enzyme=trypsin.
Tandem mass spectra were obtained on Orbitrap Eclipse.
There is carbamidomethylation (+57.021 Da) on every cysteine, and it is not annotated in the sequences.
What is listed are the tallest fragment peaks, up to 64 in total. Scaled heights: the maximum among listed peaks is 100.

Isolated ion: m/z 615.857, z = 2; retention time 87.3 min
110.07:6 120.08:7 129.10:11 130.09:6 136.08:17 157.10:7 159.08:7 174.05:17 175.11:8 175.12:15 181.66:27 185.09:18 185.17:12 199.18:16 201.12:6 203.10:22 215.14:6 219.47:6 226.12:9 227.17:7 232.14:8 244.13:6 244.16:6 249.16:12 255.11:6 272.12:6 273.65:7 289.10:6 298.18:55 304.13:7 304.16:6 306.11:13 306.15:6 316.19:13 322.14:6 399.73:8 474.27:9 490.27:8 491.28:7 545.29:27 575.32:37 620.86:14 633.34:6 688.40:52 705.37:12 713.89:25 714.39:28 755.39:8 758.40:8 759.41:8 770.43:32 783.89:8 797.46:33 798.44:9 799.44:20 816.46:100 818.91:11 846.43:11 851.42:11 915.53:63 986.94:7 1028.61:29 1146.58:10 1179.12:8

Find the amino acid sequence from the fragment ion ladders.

Precursor record: m/z 615.857 | charge 2+ | neutral mass 1229.699 Da.

y ions read from the C-terminal end; the starting point is water plus a proton (19.018):
y1 175.12: +156.10 = R
y2 232.14: +57.02 = G
y ion 575.32: +343.18 = residues left unassigned
y ion 688.40: +113.08 = L/I
y ion 816.46: +128.06 = Q
y ion 915.53: +99.07 = V
y ion 1028.61: +113.08 = L/I
What remains between the final y ion and the whole peptide (MH+)? 202.10 = a gap (could be A + M, or T + T, in either order)

b fragments, read from the N-terminus, starting with one proton (1.007):
b2 203.10: +202.09 = a gap (could be A + M, or T + T, in either order)
b3 316.19: +113.09 = L/I

Combined: [202.09 Da]LVQL[343.18 Da]GR. These steps give only the mass of each gap. Leu and Ile weigh the same, so both are written L.

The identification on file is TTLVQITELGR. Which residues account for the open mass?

TT weighs 202.095, for the gap of 202.09.
TEL weighs 343.174, for the gap of 343.18.
Calculated mass 1229.698 Da; observed 1229.699 Da.

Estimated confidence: almost certain, 99%
Peak labels: 175.11 (a2) | 175.12 (y1) | 185.09 (b2-H2O) | 203.10 (b2) | 215.14 (int. TL) | 232.14 (y2) | 298.18 (b3-H2O) | 316.19 (b3) | 575.32 (y5) | 688.40 (y6) | 799.44 (y7-NH3) | 816.46 (y7) | 915.53 (y8) | 1028.61 (y9)